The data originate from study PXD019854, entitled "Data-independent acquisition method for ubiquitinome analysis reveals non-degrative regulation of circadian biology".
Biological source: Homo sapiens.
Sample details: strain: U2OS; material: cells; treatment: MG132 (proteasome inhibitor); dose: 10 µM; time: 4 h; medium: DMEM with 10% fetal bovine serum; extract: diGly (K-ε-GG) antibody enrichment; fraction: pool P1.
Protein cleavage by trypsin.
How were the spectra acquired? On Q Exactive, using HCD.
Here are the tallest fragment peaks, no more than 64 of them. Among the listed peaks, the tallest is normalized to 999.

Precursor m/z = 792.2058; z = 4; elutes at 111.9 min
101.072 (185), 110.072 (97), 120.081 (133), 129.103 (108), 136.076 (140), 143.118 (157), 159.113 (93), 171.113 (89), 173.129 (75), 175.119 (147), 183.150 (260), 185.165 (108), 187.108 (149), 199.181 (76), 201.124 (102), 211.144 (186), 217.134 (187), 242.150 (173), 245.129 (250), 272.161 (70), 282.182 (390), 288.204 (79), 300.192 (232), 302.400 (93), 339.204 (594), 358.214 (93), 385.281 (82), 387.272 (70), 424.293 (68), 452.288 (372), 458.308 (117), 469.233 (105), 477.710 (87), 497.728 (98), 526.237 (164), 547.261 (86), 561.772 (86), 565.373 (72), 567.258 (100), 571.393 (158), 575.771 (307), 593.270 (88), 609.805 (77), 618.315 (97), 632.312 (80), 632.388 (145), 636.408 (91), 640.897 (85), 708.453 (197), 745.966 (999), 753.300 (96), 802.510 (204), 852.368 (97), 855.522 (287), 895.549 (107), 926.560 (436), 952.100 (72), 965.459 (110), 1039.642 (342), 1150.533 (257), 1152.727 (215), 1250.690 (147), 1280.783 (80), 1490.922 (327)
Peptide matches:
#1 [+57.0215]-VPHSVDC[+57.0215]LQGILSVIPLQLLAFHLAVLR - 0.35
#2 VPH[+57.0215]SVDC[+57.0215]LQGILSVIPLQLLAFHLAVLR - 0.25
#3 something unlisted - 0.40
Too few site-determining ions to place the modification firmly.
Explained peaks under the best match: y1 (175.119), y2 (288.204), y3 (387.272), y4 (458.308), y5 (571.393), y6 (708.453), y7 (855.522), y8 (926.560), y9 (1039.642), y10 (1152.727), y11 (1280.783), y11(2+) (640.897), y13 (1490.922), y13(2+) (745.966), y14(2+) (802.510), y16(2+) (895.549), y17(2+) (952.100), b7 (852.368), b8 (965.459), b9(2+) (547.261), b10 (1150.533), b10(2+) (575.771), b11(2+) (632.312), y11-17(2+) (632.388), b10-17(2+) (567.258), a1 (129.103), int. GI-28 (143.118), int. SV-28 (159.113), int. GI (171.113), int. LS-28 (173.129), int. IP-28 (183.150), int. SV (187.108), int. LS (201.124), int. IP (211.144), int. LQ (242.150), int. LSV-18 (282.182), int. LSV (300.192), int. PLQ (339.204), int. IPLQ (452.288), int. PLQLL (565.373), int. PLQLLA (636.408), immonium Q (101.072), immonium H (110.072), immonium F (120.081)